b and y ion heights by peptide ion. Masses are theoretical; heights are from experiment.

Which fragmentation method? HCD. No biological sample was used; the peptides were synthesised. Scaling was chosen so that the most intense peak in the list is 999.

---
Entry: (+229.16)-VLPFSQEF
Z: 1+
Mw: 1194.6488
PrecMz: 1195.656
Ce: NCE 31
Mz: [166.086, 295.129, 329.239, 423.187, 442.323, 510.219, 539.375, 686.444, 754.341, 773.476, 867.425, 901.534, 1030.577]
i: [10, 20, 739, 10, 999, 20, 50, 140, 150, 110, 60, 50, 50]
assignment: ["y1", "y2", "b1", "y3", "b2", "y4", "b3", "b4", "y6", "b5", "y7", "b6", "b7"]

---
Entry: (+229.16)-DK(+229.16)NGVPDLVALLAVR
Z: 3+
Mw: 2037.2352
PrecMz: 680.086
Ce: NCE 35
Mz: [175.119, 274.187, 351.731, 408.753, 437.263, 458.309, 486.798, 533.835, 535.324, 571.393, 592.837, 642.430, 649.379, 698.914, 734.432, 741.498, 790.974, 847.516, 854.582, 873.519, 883.035, 969.609, 972.588, 1066.662, 1222.752]
i: [150, 10, 30, 60, 490, 50, 999, 40, 20, 60, 460, 190, 210, 140, 240, 110, 90, 90, 180, 40, 10, 60, 80, 460, 10]
assignment: ["y1", "y2", "b2++", "b3++", "b4++", "y4", "b5++", "y10++", "b6++", "y5", "b7++", "y6", "b8++", "b9++", "b10++", "y7", "b11++", "b12++", "y8", "b4", "b13++", "y9", "b5", "y10", "y12"]

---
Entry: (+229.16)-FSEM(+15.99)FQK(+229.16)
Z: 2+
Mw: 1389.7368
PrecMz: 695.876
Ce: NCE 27
Mz: [376.276, 377.239, 399.723, 464.271, 504.334, 593.313, 651.403, 740.349, 798.438, 887.417, 927.481, 1014.513, 1015.476]
i: [689, 999, 20, 300, 300, 609, 360, 130, 150, 80, 60, 250, 190]
assignment: ["y1", "b1", "y4++", "b2", "y2", "b3", "y3", "b4", "y4", "b5", "y5", "y6", "b6"]

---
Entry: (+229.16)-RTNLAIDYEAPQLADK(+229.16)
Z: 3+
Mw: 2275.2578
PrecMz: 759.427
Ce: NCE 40
Mz: [244.163, 301.185, 357.727, 376.276, 386.271, 393.245, 449.787, 450.771, 487.319, 491.303, 507.301, 562.340, 588.832, 601.362, 653.354, 675.424, 688.872, 714.446, 737.399, 785.483, 801.428, 803.482, 898.567, 900.535, 971.572, 1013.594, 1176.657, 1263.678, 1305.700, 1376.737]
i: [10, 20, 40, 529, 30, 210, 80, 20, 10, 220, 999, 400, 140, 20, 250, 330, 60, 40, 10, 150, 10, 70, 40, 230, 40, 430, 40, 10, 180, 40]
assignment: ["b2++", "b3++", "b4++", "y1", "b1", "b5++", "b6++", "y6++", "b2", "y2", "b7++", "y3", "b8++", "b3", "b9++", "y4", "b10++", "b4", "b11++", "b5", "b12++", "y5", "b6", "y6", "y7", "b7", "b8", "y9", "b9", "b10"]

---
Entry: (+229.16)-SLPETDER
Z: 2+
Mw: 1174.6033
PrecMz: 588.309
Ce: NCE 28
Mz: [175.119, 304.162, 317.202, 430.286, 520.236, 656.382, 746.332, 757.429, 859.416, 872.456, 1001.499]
i: [100, 999, 30, 120, 60, 70, 40, 10, 10, 500, 40]
assignment: ["y1", "y2", "b1", "b2", "y4", "b4", "y6", "b5", "y7", "b6", "b7"]

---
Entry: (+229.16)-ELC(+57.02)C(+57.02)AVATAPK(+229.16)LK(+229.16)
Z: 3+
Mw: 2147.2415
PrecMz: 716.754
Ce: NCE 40
Mz: [359.213, 376.276, 472.297, 472.339, 489.360, 507.857, 558.381, 593.900, 632.328, 643.434, 758.968, 792.358, 830.452, 838.983, 846.618, 863.395, 943.670, 962.464, 1014.708, 1033.501, 1115.755, 1134.548, 1186.792, 1205.586, 1285.861]
i: [999, 899, 180, 440, 310, 160, 170, 150, 430, 40, 40, 490, 90, 60, 120, 879, 879, 480, 190, 290, 190, 150, 220, 90, 50]
assignment: ["b1", "y1", "b2", "y4++", "y2", "y5++", "y6++", "y7++", "b3", "y8++", "y10++", "b4", "b11++", "y11++", "y3", "b5", "y4", "b6", "y5", "b7", "y6", "b8", "y7", "b9", "y8"]

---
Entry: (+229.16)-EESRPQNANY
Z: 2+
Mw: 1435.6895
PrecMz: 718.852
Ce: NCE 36
Mz: [182.081, 296.124, 359.213, 414.724, 478.754, 481.204, 488.255, 535.775, 571.294, 575.287, 628.315, 706.315, 731.389, 828.441, 862.417, 949.449, 956.500, 1070.543, 1078.491, 1141.580, 1255.623]
i: [59, 176, 372, 78, 137, 39, 627, 313, 333, 196, 999, 470, 353, 78, 98, 881, 137, 98, 490, 59, 39]
assignment: ["y1", "y2", "b1", "b5++", "b6++", "y4", "b2", "b7++", "b8++", "b3", "b9++", "y6", "b4", "b5", "y7", "y8", "b6", "b7", "y9", "b8", "b9"]

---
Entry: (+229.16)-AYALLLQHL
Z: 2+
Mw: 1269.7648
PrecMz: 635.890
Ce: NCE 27
Mz: [269.161, 301.207, 397.219, 464.271, 510.303, 535.308, 570.342, 623.388, 648.392, 761.476, 874.560, 970.572, 1002.619]
i: [999, 30, 140, 20, 80, 50, 809, 30, 220, 370, 320, 10, 569]
assignment: ["y2", "b1", "y3", "b2", "y4", "b3", "b8++", "y5", "b4", "b5", "b6", "y8", "b7"]

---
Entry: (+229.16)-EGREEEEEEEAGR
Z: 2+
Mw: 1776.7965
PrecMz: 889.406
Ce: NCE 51
Mz: [175.119, 232.140, 303.178, 359.213, 416.234, 432.220, 480.235, 544.757, 561.263, 572.335, 609.278, 673.799, 690.305, 819.348, 830.421, 948.391, 959.463, 1077.433]
i: [999, 208, 593, 448, 177, 270, 73, 94, 208, 114, 83, 52, 104, 114, 42, 62, 52, 83]
assignment: ["y1", "y2", "y3", "b1", "b2", "y4", "b6++", "b7++", "y5", "b3", "b8++", "b9++", "y6", "y7", "b5", "y8", "b6", "y9"]

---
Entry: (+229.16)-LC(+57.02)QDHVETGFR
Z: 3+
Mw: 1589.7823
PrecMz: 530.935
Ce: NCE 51
Mz: [175.119, 322.187, 343.254, 379.209, 442.218, 480.257, 503.285, 609.299, 631.344, 708.367, 746.370, 845.426, 883.429]
i: [759, 70, 999, 150, 80, 430, 719, 330, 280, 220, 909, 70, 20]
assignment: ["y1", "y2", "b1", "y3", "b5++", "y4", "b2", "y5", "b3", "y6", "b4", "y7", "b5"]

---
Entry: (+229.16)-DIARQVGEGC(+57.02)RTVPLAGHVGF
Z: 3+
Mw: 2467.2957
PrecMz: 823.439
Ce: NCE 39
Mz: [166.086, 223.108, 294.150, 322.176, 343.213, 345.197, 407.243, 456.777, 458.281, 459.235, 485.288, 529.318, 549.809, 578.320, 658.335, 685.419, 736.385, 778.886, 786.909, 797.430, 828.420, 836.444, 884.970, 941.512, 977.031, 1005.541, 1062.560, 1074.071, 1098.610, 1655.832]
i: [269, 269, 128, 26, 205, 679, 64, 51, 243, 77, 38, 192, 179, 51, 77, 102, 154, 333, 51, 102, 371, 64, 64, 141, 282, 999, 38, 64, 102, 26]
assignment: ["y1", "y2", "y6++", "y3", "b4++", "b1", "b5++", "b6++", "b2", "y4", "b7++", "b3", "b8++", "b9++", "b10++", "b4", "b11++", "y15++", "b12++", "y8", "y16++", "b13++", "b14++", "b15++", "b16++", "b17++", "y20++", "b18++", "b8", "y16"]